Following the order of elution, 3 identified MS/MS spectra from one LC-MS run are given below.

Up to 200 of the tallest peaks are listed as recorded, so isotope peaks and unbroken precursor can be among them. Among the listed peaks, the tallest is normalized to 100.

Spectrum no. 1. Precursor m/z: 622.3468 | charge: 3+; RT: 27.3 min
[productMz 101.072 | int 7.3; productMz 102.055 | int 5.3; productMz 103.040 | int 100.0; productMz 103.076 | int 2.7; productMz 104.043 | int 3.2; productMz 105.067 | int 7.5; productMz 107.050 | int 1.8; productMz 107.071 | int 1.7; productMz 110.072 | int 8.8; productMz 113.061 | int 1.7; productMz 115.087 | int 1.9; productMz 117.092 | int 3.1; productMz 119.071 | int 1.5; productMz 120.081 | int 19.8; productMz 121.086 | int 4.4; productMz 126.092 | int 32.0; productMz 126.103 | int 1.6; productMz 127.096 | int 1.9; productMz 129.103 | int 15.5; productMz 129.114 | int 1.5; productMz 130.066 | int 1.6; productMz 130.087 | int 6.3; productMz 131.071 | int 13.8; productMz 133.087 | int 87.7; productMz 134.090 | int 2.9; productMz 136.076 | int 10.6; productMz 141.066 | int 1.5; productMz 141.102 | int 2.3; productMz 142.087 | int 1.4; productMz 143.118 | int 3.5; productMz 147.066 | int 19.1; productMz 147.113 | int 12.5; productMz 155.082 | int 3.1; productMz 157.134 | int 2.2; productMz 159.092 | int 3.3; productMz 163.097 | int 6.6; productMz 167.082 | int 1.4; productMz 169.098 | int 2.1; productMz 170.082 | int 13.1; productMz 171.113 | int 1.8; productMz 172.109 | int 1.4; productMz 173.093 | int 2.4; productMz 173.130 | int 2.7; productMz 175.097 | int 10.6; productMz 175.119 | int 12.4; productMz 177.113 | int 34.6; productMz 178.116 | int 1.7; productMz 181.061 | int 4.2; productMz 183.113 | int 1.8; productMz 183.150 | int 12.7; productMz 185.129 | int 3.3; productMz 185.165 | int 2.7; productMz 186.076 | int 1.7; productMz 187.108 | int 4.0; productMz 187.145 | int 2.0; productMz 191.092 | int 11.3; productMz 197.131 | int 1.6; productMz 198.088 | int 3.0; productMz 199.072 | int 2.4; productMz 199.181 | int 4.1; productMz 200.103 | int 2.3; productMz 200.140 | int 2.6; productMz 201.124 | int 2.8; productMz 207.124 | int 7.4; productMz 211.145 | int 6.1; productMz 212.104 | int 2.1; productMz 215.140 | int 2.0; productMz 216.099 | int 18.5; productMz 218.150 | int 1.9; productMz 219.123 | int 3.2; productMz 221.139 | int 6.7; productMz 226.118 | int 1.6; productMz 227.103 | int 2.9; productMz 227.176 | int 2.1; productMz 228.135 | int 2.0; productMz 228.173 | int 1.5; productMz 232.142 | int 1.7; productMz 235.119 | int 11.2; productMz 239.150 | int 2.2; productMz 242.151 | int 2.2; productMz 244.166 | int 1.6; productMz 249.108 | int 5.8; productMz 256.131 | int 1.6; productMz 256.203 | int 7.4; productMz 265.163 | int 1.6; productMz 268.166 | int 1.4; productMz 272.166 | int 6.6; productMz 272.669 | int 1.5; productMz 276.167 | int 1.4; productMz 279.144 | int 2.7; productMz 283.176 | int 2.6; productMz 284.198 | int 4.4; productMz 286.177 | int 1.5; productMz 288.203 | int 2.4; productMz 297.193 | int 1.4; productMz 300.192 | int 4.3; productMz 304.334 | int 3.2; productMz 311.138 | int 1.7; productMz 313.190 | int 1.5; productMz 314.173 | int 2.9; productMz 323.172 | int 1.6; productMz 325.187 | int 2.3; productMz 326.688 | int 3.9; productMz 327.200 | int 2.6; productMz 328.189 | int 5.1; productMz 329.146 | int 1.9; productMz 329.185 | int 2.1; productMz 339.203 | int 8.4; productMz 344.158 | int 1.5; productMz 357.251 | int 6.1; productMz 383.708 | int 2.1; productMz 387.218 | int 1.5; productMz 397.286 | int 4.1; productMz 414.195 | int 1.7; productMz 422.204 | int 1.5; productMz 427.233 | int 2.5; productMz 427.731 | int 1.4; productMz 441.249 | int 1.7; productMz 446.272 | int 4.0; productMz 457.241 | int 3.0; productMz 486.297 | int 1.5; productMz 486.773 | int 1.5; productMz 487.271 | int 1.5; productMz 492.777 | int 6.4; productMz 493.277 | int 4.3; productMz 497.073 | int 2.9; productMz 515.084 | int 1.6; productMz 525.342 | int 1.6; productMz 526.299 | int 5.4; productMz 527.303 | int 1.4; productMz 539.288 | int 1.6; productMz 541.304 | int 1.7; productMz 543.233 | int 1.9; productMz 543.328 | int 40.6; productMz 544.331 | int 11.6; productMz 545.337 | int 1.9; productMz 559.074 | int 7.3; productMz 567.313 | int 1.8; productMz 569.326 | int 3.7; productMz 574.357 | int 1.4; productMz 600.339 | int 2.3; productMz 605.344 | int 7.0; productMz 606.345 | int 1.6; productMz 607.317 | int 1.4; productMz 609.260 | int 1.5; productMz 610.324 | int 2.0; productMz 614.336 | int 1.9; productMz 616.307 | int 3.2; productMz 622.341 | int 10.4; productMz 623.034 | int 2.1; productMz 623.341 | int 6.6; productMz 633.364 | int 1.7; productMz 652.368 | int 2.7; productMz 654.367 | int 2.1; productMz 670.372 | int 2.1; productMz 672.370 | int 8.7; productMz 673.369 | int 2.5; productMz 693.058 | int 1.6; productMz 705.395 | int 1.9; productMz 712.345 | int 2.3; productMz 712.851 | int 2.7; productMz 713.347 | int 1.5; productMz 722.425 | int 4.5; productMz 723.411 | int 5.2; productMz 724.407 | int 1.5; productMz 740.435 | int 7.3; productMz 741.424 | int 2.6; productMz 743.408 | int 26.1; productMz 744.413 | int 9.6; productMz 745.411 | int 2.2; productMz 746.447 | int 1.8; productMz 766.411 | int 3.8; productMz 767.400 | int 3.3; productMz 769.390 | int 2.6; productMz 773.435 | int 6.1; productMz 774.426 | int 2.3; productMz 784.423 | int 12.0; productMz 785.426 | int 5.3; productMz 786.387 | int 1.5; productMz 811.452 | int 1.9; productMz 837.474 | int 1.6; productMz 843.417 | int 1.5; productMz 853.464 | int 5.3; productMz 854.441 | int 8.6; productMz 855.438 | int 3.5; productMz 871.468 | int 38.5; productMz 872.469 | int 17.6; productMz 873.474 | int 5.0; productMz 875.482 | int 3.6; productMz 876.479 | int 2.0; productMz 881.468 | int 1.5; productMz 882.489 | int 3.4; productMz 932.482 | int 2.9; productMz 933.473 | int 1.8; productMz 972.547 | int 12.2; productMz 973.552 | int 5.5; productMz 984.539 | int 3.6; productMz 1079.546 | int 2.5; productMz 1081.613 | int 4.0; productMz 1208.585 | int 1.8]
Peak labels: 175.12 [y(1)], 288.20 [y(2)], 446.27 [y(4)], 543.33 [y(5)], 272.17 [y(5)²⁺], 672.37 [y(6)], 743.41 [y(7)], 871.47 [y(8)], 984.54 [y(9)], 492.78 [y(9)²⁺], 1081.61 [y(10)], 541.30 [y(10)²⁺], 328.19 [b(2)], 221.14 [b(3)²⁺], 569.33 [b(5)], 670.37 [b(6)], 784.42 [b(7)], 881.47 [b(8)], 441.25 [b(8)²⁺], 526.30 [y(5)-NH3], 654.37 [y(6)-H2O], 853.46 [y(8)-H2O], 854.44 [y(8)-NH3], 427.23 [y(8)-H2O²⁺], 276.17 [b(5)-H2O²⁺], 652.37 [b(6)-H2O], 326.69 [b(6)-H2O²⁺], 766.41 [b(7)-H2O], 767.40 [b(7)-NH3], 383.71 [b(7)-H2O²⁺], 187.11 [a(1)], 300.19 [a(2)], 622.34 [prec³⁺], 242.15 [internal IGA], 256.13 [internal PGT], 284.20 [internal LIG], 311.14 [internal QAE-H2O], 313.19 [internal LQA], 325.19 [internal NPL], 329.15 [internal QAE], 339.20 [internal PLQ], 344.16 [internal GATN], 539.29 [internal PLQAE], 101.07 [Q immonium], 102.06 [E immonium], 129.11 [R immonium], 272.67 [y(5)²⁺ isotope], 427.73 [y(8)-H2O²⁺ isotope], 493.28 [y(9)²⁺ isotope], 527.30 [y(5)-NH3 isotope], 544.33 [y(5) isotope], 545.34 [y(5) 2nd isotope], 673.37 [y(6) isotope], 744.41 [y(7) isotope], 745.41 [y(7) 2nd isotope], 785.43 [b(7) isotope], 855.44 [y(8)-NH3 isotope], 872.47 [y(8) isotope], 873.47 [y(8) 2nd isotope]
Putative peptide: K(mal)LIGATNPLQAEPGTIR (99%)

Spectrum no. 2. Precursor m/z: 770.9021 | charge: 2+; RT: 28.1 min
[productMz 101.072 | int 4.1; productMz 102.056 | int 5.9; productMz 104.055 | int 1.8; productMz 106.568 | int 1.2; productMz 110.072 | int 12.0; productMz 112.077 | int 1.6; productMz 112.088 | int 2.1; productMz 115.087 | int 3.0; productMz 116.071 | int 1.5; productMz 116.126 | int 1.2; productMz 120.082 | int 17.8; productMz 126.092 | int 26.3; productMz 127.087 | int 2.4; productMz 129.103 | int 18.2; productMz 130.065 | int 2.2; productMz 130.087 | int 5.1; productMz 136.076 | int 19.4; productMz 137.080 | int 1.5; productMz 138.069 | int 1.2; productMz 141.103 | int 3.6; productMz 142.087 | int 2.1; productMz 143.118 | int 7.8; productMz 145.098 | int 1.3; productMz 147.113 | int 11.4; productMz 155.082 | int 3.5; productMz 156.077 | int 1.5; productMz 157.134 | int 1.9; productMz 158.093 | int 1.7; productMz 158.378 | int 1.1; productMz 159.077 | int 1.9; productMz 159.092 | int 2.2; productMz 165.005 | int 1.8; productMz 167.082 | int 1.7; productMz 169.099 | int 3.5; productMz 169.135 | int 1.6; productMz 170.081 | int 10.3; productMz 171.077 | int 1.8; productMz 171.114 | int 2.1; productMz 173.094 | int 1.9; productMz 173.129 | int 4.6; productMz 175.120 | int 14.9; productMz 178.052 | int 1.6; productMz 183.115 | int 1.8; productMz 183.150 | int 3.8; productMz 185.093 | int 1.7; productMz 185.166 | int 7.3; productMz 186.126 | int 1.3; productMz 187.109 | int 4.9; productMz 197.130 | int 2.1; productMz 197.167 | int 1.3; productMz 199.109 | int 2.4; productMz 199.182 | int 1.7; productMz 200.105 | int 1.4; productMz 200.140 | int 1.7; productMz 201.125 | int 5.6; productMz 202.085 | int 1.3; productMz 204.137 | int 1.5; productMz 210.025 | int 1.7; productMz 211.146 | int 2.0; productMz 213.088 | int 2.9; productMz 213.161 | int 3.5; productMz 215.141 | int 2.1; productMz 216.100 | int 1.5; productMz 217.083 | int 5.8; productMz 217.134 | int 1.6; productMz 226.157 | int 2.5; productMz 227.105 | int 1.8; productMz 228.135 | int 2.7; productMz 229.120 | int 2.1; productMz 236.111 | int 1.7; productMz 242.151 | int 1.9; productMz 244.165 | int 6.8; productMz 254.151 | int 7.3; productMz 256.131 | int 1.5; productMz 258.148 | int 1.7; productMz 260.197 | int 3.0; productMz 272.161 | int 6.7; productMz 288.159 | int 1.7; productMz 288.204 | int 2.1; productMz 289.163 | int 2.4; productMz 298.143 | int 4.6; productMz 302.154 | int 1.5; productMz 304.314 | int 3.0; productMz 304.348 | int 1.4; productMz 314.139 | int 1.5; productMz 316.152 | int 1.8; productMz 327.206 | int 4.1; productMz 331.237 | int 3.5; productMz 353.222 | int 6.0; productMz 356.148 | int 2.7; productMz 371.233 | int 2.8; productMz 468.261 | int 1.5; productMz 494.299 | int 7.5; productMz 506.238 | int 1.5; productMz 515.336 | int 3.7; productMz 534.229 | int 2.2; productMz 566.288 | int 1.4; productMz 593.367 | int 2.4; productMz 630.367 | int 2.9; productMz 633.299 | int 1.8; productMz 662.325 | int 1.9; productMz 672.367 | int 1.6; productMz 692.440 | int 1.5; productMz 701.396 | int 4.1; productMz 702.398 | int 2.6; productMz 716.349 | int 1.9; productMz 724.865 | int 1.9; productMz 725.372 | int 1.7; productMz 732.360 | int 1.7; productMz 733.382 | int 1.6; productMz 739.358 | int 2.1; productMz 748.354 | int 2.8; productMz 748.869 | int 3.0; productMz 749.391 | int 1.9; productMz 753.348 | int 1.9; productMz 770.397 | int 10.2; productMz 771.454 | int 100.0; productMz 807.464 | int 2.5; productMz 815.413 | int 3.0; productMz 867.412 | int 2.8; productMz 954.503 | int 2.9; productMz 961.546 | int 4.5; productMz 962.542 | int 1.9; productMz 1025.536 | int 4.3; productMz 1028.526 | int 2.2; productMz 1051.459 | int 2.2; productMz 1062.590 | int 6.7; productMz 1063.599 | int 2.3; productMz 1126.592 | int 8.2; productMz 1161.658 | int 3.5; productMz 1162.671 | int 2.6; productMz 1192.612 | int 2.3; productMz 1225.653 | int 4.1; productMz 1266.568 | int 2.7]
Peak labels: 147.11 [y(1)], 260.20 [y(2)], 331.24 [y(3)], 494.30 [y(4)], 593.37 [y(5)], 692.44 [y(6)], 807.46 [y(7)], 954.50 [y(8)], 1025.54 [y(9)], 1126.59 [y(10)], 1225.65 [y(11)], 316.15 [b(2)], 129.10 [y(1)-H2O], 130.09 [y(1)-NH3], 961.55 [y(9)-CH4SO], 1062.59 [y(10)-CH4SO], 1161.66 [y(11)-CH4SO], 298.14 [b(2)-H2O], 187.11 [a(1)], 288.16 [a(2)], 254.15 [internal VTA-H2O], 272.16 [internal VTA], 104.06 [M immonium], 136.08 [Y immonium], 137.08 [Y immonium isotope], 962.54 [y(9)-CH4SO isotope], 1063.60 [y(10)-CH4SO isotope], 1162.67 [y(11)-CH4SO isotope]
Putative peptide: K(mal)TVTAM(ox)DVVYALK (99%)

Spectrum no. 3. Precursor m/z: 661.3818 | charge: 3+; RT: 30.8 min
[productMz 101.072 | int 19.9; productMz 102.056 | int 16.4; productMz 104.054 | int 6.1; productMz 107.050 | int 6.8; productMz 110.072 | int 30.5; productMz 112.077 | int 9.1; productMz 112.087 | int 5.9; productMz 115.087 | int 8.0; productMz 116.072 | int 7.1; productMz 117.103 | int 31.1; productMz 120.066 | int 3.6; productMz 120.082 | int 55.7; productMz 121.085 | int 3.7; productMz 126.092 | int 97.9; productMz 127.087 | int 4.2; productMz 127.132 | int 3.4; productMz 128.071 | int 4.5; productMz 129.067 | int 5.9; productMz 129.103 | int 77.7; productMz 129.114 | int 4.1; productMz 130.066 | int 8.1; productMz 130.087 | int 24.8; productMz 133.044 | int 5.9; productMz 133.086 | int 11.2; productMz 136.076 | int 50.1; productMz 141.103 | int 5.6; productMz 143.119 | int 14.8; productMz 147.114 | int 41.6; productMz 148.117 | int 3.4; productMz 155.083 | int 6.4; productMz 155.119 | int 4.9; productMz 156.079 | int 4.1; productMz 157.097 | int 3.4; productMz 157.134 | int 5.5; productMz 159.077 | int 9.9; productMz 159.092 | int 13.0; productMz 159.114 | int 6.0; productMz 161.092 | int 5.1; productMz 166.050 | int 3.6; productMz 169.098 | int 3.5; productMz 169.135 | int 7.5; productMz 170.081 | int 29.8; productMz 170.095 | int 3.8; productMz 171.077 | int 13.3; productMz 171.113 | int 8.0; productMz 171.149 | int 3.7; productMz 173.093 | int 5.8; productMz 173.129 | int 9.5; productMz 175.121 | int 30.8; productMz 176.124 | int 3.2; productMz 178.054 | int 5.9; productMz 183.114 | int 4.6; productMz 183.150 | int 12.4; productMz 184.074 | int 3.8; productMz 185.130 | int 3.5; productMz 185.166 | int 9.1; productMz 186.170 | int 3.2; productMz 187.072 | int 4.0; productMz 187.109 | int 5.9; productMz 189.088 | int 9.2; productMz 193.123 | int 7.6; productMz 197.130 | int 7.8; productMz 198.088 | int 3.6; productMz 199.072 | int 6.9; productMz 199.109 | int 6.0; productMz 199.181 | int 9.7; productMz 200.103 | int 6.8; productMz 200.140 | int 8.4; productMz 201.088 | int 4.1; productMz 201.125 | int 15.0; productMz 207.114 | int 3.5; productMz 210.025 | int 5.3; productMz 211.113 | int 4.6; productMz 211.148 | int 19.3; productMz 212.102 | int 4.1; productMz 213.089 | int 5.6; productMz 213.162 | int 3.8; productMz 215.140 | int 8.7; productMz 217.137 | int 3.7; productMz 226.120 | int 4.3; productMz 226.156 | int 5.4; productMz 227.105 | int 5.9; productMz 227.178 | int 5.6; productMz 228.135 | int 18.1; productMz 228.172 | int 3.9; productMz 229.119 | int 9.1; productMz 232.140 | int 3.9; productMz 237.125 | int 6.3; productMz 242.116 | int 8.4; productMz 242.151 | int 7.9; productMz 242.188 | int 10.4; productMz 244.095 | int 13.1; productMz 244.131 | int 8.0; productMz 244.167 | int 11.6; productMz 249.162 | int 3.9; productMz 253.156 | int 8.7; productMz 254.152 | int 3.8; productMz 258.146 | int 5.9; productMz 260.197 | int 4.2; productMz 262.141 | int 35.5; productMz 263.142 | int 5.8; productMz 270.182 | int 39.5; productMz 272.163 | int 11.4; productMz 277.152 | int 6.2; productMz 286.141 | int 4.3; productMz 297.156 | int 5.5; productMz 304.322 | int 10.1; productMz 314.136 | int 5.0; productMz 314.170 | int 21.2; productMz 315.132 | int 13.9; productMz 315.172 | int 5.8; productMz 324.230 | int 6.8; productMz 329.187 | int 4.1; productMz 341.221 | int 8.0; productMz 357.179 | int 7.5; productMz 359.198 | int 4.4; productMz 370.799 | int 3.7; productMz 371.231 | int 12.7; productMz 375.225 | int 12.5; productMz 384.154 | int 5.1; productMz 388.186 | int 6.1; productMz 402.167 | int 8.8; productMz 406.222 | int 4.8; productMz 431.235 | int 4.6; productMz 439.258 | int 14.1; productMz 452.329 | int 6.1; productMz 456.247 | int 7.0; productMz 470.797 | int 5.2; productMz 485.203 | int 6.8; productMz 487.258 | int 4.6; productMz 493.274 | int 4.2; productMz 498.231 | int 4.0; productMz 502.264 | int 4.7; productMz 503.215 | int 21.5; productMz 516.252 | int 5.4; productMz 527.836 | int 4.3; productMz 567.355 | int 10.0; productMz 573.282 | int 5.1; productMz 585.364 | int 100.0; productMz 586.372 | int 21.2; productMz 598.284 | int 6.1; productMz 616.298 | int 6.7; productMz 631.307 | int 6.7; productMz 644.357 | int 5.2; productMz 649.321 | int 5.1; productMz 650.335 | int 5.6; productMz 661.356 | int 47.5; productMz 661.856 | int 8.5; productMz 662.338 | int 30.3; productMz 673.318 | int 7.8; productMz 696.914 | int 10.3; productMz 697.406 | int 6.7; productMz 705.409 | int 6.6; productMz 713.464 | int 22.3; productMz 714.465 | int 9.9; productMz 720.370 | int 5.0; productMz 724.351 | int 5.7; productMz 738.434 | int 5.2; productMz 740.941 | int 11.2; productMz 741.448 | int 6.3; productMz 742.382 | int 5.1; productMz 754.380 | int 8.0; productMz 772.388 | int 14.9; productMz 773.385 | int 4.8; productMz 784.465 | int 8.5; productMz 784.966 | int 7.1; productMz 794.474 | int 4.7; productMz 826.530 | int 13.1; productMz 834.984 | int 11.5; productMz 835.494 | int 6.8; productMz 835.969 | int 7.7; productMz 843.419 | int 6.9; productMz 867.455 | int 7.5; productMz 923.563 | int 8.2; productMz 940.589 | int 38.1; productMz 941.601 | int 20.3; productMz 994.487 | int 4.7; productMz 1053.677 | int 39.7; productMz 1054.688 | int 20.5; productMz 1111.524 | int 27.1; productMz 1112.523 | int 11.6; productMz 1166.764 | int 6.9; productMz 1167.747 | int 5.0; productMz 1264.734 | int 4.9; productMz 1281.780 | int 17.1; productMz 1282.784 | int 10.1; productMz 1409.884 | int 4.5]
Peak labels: 147.11 [y(1)], 262.14 [y(2)], 375.23 [y(3)], 585.36 [y(5)], 713.46 [y(6)], 826.53 [y(7)], 940.59 [y(8)], 470.80 [y(8)²⁺], 1053.68 [y(9)], 1166.76 [y(10)], 1281.78 [y(11)], 705.41 [y(12)²⁺], 740.94 [y(13)²⁺], 784.47 [y(14)²⁺], 834.98 [y(15)²⁺], 314.17 [b(2)], 502.26 [b(4)], 573.28 [b(5)], 129.10 [y(1)-H2O], 130.09 [y(1)-NH3], 244.13 [y(2)-H2O], 567.36 [y(5)-H2O], 923.56 [y(8)-NH3], 1264.73 [y(11)-NH3], 696.91 [y(12)-NH3²⁺], 199.11 [b(3)-H2O²⁺], 315.13 [internal AQD], 324.23 [internal PLI], 341.22 [internal IIN], 357.18 [internal QDI], 388.19 [internal TSAQ], 402.17 [internal SAQD], 439.26 [internal PLID], 452.33 [internal LKPL], 456.25 [internal DIIN], 101.07 [Q immonium], 148.12 [y(1) isotope], 263.14 [y(2) isotope], 315.17 [b(2) isotope], 586.37 [y(5) isotope], 697.41 [y(12)-NH3²⁺ isotope], 714.47 [y(6) isotope], 741.45 [y(13)²⁺ isotope], 784.97 [y(14)²⁺ isotope], 835.49 [y(15)²⁺ isotope], 941.60 [y(8) isotope], 1054.69 [y(9) isotope], 1282.78 [y(11) isotope]
Putative peptide: VK(mal)TSAQDIINLKPLIDK (99%)

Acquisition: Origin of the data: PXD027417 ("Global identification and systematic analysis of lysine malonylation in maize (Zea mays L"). The sample analysed here came from Zea mays. Conditions of this sample: strain: Qingnong-11; material: young leaves; time: four-leaf stage; setting: greenhouse, 25 °C; extract: anti-malonyllysine antibody enrichment of tryptic peptides. Proteolysis: trypsin. Spectra were recorded on Q Exactive Plus using HCD fragmentation.